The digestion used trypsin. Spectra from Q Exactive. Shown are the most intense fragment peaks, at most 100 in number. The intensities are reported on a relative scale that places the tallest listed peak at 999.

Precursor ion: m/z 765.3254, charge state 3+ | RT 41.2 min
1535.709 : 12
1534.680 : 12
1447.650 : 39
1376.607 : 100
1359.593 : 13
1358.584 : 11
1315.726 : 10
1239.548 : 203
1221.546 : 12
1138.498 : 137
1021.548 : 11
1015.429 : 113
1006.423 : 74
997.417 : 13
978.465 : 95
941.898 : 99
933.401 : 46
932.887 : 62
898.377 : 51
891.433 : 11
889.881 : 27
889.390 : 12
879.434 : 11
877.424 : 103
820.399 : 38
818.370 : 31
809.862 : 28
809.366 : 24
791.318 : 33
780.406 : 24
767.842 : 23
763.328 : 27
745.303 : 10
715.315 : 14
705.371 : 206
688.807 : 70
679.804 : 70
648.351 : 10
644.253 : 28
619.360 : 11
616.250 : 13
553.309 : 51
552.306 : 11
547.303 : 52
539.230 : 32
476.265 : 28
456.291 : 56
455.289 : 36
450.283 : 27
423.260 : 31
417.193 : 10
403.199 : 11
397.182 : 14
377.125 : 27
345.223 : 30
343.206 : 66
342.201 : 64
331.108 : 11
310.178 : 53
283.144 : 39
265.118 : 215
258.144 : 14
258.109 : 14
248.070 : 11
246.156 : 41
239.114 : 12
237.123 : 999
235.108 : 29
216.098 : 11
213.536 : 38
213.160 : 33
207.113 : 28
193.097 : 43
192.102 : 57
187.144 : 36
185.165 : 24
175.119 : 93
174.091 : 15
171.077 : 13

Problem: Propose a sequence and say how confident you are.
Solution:
  TYFSC[+57.0215]TSAHTC[+57.0215]TGDGTAMVAR [0.99]

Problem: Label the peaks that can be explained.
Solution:
175.119  y1
246.156  y2
345.223  y3
476.265  y4
547.303  y5
648.351  y6
705.371  y7
820.399  y8
877.424  y9
978.465  y10
1138.498  y11
1239.548  y12
1376.607  y13
688.807  y13++
1447.650  y14
1534.680  y15
767.842  y15++
818.370  y16++
898.377  y17++
941.898  y18++
1015.429  y19++
265.118  b2
1221.546  y12-H2O
1358.584  y13-H2O
1359.593  y13-NH3
679.804  y13-H2O++
715.315  y14-H2O++
809.366  y16-H2O++
932.887  y18-H2O++
1006.423  y19-H2O++
237.123  a2
207.113  int(FS-CO)
235.108  int(FS)
239.114  int(HT)
248.070  int(SC[+57.0215])
397.182  int(TSAH)
403.199  int(TAMV)
809.862  y16-H2O++ iso1

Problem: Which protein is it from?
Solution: FAD-dependent oxidoreductase 2 FAD-binding domain-containing protein (DPMN_021446, A0A9D4NP31), residues 18 to 38.

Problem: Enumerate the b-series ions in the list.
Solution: b2.

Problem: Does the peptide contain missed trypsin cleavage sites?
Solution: Zero.